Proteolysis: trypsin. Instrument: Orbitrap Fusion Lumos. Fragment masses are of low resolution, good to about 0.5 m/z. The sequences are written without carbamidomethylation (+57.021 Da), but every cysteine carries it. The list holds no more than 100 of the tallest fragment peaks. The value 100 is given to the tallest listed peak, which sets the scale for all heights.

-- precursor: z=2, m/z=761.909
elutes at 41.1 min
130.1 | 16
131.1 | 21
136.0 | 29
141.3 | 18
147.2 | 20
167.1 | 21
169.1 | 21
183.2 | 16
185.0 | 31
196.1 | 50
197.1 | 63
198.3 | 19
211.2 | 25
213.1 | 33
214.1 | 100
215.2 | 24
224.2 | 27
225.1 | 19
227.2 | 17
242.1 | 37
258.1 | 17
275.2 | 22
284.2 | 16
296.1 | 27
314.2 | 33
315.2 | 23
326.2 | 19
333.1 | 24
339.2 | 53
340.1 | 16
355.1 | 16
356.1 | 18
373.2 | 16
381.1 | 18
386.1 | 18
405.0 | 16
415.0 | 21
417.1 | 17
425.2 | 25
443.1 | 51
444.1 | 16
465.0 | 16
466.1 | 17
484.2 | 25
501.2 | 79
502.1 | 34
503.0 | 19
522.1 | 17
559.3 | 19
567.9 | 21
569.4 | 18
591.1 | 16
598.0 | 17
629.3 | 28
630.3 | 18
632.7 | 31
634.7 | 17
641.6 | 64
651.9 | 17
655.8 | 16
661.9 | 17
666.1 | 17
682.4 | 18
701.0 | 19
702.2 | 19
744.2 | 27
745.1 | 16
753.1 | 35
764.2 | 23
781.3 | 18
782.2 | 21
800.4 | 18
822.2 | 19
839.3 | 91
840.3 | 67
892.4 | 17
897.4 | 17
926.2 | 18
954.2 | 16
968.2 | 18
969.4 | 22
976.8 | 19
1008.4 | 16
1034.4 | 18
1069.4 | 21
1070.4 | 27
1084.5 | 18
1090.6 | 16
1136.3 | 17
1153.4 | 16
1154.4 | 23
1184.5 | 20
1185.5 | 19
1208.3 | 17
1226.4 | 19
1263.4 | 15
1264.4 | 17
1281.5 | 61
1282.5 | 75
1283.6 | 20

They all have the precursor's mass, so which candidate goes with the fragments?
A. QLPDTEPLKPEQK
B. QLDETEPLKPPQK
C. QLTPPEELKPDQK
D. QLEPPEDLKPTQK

Select A (QLPDTEPLKPEQK).

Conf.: almost certain, 99%
Fragment matches:
y1 147.2
a2 214.1
b2-H2O 224.2
b2 242.1
y2-NH3 258.1
y2 275.2
b3 339.2
y4-NH3 484.2
y4 501.2
y4 iso1 502.1
y5 629.3
y11^2 641.6
prec-H2O^2 753.1
b7 781.3
y7 839.3
y10 1184.5
y11 1281.5